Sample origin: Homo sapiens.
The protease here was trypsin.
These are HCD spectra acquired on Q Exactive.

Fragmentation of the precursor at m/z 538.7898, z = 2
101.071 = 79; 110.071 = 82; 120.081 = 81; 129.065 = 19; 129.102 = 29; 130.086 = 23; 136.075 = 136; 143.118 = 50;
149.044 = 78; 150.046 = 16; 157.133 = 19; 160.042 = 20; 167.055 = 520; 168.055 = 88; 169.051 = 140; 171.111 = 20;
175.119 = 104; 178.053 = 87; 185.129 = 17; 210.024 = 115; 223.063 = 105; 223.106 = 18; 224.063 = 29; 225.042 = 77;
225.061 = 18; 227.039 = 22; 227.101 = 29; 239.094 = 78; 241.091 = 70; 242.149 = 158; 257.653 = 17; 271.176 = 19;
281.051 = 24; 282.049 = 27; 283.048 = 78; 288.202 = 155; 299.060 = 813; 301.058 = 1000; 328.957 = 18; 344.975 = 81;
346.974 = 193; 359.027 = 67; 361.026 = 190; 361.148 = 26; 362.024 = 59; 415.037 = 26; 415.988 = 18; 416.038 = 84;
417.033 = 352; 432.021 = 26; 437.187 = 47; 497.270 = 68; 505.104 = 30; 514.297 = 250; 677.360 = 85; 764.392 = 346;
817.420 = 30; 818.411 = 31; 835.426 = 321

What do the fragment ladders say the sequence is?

The precursor, m/z 538.7898 with charge state 2+, has neutral mass 1075.565 Da.

y ions read from the C-terminal end; the starting point is water plus a proton (19.018):
y1 175.119: +156.101 = R
y2 288.202: +113.083 = L/I
y4 514.297: +226.095 = a gap, perhaps E + P
y5 677.360: +163.063 = Y
y6 764.392: +87.032 = S
y7 835.426: +71.034 = A
From: last y ion; to: whole peptide (MH+); difference: 241.15 = a gap, perhaps L/I + Q

b series, N-terminal residue first, counted from a proton (1.007):
b 129.065: +128.058 = a gap, perhaps Q, or A + G
b 242.149: +113.084 = L/I

Sequence with mass gaps: [gap 128.058]LASY[gap 226.095]LR. L = Leu or Ile.

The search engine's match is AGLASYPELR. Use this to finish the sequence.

Gap 128.058 -> AG (128.059)
Gap 226.095 -> PE (226.095)
Total: 1075.566 Da calculated, 1075.565 Da from the precursor.

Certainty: 99%
Fragment matches: {"764.392": "y6", "835.426": "y7", "514.297": "y4", "242.149": "b3", "288.202": "y2", "136.075": "Imm-Y", "175.119": "y1", "677.360": "y5", "101.071": "a2", "497.270": "y4-NH3", "817.420": "y7-H2O", "271.176": "y2-NH3", "129.065": "b2"}